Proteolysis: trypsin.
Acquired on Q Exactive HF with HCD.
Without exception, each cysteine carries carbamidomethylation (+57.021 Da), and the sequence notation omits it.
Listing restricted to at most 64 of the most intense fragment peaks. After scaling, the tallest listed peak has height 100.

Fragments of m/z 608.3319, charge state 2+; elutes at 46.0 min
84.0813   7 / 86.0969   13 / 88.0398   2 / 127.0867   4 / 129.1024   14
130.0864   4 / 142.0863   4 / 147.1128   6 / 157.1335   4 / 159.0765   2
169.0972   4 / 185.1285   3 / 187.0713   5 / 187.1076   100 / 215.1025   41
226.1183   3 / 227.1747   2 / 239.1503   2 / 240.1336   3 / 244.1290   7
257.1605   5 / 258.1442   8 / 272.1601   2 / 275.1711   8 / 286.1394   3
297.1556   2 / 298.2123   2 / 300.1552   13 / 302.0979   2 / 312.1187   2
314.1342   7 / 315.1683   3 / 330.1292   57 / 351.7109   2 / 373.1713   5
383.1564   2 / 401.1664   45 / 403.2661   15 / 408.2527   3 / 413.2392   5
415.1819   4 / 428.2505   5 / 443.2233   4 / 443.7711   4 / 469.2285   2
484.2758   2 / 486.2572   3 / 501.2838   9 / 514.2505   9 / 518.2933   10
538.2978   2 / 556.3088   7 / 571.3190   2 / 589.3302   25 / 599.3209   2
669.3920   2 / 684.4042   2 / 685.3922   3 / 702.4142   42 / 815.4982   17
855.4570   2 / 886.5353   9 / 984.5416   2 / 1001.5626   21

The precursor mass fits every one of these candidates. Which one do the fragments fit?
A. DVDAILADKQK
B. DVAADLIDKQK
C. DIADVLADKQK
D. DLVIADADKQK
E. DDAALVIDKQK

It's A: DVDAILADKQK.

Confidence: 99%
Explained peaks:
147.1128,y1
275.1711,y2
403.2661,y3
518.2933,y4
589.3302,y5
702.4142,y6
351.7109,y6²⁺
815.4982,y7
408.2527,y7²⁺
886.5353,y8
443.7711,y8²⁺
1001.5626,y9
501.2838,y9²⁺
215.1025,b2
330.1292,b3
401.1664,b4
514.2505,b5
129.1024,y1-H2O
130.0864,y1-NH3
257.1605,y2-H2O
258.1442,y2-NH3
571.3190,y5-H2O
684.4042,y6-H2O
685.3922,y6-NH3
984.5416,y9-NH3
312.1187,b3-H2O
383.1564,b4-H2O
88.0398,a1
187.1076,a2
373.1713,a4
486.2572,a5
599.3209,precursor-H2O²⁺
157.1335,AI-CO internal
159.0765,DA-CO internal
185.1285,AI internal
187.0713,DA internal
227.1747,IL internal
244.1290,DK internal
286.1394,VDA internal
298.2123,AIL internal
300.1552,DAI internal
315.1683,ADK internal
413.2392,DAIL internal
428.2505,LADK internal
443.2233,ADKQ internal
84.0813,K-NH3 immonium
86.0969,L/I immonium